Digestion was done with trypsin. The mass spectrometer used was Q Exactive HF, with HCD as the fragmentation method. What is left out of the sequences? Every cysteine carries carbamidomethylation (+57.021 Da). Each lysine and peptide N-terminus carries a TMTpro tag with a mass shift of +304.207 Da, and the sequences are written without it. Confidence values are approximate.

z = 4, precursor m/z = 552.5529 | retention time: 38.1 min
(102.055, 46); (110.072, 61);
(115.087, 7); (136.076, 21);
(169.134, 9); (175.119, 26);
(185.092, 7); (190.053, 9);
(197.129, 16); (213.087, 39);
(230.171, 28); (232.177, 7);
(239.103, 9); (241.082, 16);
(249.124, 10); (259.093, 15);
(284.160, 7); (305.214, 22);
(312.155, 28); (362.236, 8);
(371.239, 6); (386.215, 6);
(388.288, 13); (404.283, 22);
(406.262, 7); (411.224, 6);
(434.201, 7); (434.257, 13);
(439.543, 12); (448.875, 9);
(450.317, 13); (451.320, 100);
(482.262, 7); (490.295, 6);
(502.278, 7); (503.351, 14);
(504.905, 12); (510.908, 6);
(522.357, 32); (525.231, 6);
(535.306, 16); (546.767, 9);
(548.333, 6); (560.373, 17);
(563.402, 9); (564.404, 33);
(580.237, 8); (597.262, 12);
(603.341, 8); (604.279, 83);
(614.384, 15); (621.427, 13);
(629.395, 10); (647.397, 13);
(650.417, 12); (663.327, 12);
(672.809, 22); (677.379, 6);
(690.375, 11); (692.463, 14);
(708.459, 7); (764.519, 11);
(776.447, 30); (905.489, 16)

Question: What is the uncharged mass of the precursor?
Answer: Subtract 1.00728 from the m/z and multiply the result by 4: 2206.182 Da.

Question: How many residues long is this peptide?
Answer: Peptide length = 14 residues.

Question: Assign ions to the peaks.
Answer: 451.320 -> y1, 564.404 -> y2, 764.519 -> y4, 434.257 -> b1, 546.767 -> b7²⁺, 604.279 -> b8²⁺, 672.809 -> b9²⁺, 448.875 -> b9³⁺, 510.908 -> b11³⁺, 406.262 -> a1, 535.306 -> a2, 102.055 -> Imm-E, 110.072 -> Imm-H, 305.214 -> intact tag

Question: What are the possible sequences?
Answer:
1) EESRGNDDHVSIIK, very strong, 99%

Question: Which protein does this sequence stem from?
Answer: 14-3-3-like protein GF14 nu (GRF7, Q96300), residues 73 to 86.

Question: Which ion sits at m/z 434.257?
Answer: m/z 434.257 is due to b1, that is, the first residue (E), charge 1+.

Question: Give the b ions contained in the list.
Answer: b1, b7, b8, b9 and b11.